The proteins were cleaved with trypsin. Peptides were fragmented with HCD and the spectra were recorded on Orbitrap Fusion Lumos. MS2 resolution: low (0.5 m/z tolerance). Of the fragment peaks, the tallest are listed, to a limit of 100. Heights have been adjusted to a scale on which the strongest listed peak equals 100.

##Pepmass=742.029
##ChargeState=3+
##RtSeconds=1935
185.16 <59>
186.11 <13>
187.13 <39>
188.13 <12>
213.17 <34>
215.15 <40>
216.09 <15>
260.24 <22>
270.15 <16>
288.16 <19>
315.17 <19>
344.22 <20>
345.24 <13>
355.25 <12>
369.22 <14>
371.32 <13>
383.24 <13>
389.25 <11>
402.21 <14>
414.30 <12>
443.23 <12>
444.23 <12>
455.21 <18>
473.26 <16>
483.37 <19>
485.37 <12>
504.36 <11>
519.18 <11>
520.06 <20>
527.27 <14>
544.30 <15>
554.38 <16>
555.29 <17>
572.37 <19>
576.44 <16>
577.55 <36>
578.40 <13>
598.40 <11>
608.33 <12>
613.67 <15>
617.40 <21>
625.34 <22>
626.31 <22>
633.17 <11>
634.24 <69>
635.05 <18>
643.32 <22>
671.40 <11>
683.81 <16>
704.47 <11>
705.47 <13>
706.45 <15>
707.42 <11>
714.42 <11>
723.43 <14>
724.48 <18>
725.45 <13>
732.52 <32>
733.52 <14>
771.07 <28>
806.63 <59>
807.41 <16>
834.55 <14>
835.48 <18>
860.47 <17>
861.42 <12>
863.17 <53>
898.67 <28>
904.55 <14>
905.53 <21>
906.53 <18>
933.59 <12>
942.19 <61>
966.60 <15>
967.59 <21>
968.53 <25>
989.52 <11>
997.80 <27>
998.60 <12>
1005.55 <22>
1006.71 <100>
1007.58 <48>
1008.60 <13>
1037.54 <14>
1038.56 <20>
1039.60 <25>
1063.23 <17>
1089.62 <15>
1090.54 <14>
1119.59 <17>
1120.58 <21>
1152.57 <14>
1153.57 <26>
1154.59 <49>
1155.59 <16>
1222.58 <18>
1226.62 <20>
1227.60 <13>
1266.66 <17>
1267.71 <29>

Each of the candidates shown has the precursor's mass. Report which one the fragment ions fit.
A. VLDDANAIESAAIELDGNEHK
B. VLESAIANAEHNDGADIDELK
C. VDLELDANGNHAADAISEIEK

B (VLESAIANAEHNDGADIDELK).

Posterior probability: 99%
Assignments:
| m/z | ion |
|---|---|
| 185.16 | a2+ |
| 213.17 | b2+ |
| 215.15 | b4++ |
| 260.24 | y2+ |
| 389.25 | y3+ |
| 504.36 | y4+ |
| 617.40 | y5+ |
| 625.34 | b12++ |
| 732.52 | y6+ |
| 733.52 | y6+ 13C |
| 771.07 | y14++ |
| 806.63 | y15++ |
| 860.47 | y8+ |
| 861.42 | y8+ 13C |
| 863.17 | y16++ |
| 898.67 | y17++ |
| 942.19 | y18++ |
| 1006.71 | y19++ |
| 1039.60 | b20++ |
| 1063.23 | y20++ |
| 1089.62 | y10+ |
| 1226.62 | y11+ |
| 1227.60 | y11+ 13C |